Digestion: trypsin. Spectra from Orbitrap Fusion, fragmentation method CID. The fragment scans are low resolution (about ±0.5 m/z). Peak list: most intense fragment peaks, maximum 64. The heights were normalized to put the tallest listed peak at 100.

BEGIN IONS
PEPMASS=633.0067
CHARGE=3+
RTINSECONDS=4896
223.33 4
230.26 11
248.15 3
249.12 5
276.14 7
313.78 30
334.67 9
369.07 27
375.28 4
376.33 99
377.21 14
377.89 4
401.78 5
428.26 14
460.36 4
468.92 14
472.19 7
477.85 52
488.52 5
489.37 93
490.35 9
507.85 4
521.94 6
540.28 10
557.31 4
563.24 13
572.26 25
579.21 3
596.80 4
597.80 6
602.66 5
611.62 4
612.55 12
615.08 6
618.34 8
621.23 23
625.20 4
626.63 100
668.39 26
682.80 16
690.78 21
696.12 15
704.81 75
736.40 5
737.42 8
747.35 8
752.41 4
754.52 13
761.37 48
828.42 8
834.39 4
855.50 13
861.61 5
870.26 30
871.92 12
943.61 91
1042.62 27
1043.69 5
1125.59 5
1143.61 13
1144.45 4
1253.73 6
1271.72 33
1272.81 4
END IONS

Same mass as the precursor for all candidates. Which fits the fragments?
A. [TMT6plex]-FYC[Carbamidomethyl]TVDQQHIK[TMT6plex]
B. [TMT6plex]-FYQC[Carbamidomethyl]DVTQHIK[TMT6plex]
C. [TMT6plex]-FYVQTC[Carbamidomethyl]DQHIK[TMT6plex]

The answer is B. Matched b and y fragment ions: 12 for A, 19 for B and 12 for C.

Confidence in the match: secure, 99%
Ion assignments:
y3++ 313.78
y1 376.33
y4++ 377.89
y5++ 428.26
y6-H2O++ 468.92
y6++ 477.85
y2 489.37
y2 isotope 490.35
y10+++ 507.85
b6++ 521.94
b2 540.28
b7-H2O++ 563.24
b7++ 572.26
y3 626.63
b3 668.39
b9-H2O++ 696.12
b9++ 704.81
y4-NH3 737.42
y4 754.52
b10++ or y10++ 761.37
b4 828.42
y5 855.50
b5 943.61
b6 1042.62
b6 isotope 1043.69
b7-H2O 1125.59
b7 1143.61
b7 isotope 1144.45
b8 1271.72
b8 isotope 1272.81